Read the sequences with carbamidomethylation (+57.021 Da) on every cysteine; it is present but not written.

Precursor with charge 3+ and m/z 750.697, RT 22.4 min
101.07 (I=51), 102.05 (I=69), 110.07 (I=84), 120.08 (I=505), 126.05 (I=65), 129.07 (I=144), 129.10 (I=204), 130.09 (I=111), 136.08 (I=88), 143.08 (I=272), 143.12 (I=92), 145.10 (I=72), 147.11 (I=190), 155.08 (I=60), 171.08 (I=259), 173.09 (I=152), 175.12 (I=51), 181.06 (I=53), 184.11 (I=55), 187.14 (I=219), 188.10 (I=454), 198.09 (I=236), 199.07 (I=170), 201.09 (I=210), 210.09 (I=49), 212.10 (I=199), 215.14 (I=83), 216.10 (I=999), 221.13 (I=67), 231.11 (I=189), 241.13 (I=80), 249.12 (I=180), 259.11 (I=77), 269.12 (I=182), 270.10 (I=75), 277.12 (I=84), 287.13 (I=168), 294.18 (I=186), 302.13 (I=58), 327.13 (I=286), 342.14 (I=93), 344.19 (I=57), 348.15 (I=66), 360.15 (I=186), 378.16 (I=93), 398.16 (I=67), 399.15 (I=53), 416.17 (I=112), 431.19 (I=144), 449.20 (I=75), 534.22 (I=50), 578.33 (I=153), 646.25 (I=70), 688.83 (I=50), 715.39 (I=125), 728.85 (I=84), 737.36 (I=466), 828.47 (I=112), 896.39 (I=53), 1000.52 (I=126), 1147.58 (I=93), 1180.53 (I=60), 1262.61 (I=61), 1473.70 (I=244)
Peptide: NTAEFTIPNDFGDLHGNIFK (confidence 99%)
Elemental formula: C102H148N26O32
Theoretical neutral mass: 2249.0753 Da
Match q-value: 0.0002
Fragment ions: 102.05 imm(E); 110.07 imm(H); 120.08 imm(F); 129.10 y1-H2O; 130.09 y1-NH3; 145.10 internal-TA-CO; 147.11 y1; 155.08 internal-TA-H2O; 173.09 internal-TA; 184.11 internal-PN-CO; 187.14 internal-TI-CO; 188.10 a2; 198.09 b2-H2O; 199.07 b2-NH3; 201.09 internal-AE; 212.10 internal-PN; 215.14 internal-TI; 216.10 b2; 221.13 internal-FT-CO; 231.11 internal-FT-H2O; 249.12 internal-FT; 259.11 internal-EF-H2O; 269.12 b3-H2O; 270.10 b3-NH3; 277.12 internal-EF; 287.13 b3; 294.18 y2; 302.13 internal-TAE; 327.13 internal-PND; 348.15 internal-AEF; 360.15 internal-EFT-H2O; 378.16 internal-EFT; 398.16 b4-H2O; 399.15 b4-NH3; 416.17 b4; 449.20 internal-TAEF; 578.33 y5; 646.25 internal-PNDFGD; 688.83 y12^2+; 715.39 y6; 728.85 y13-NH3^2+; 737.36 y13^2+; 828.47 y7; 1000.52 y9; 1147.58 y10; 1262.61 y11; 1473.70 y13

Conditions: Enzyme: trypsin. Measured on Q Exactive HF (HCD).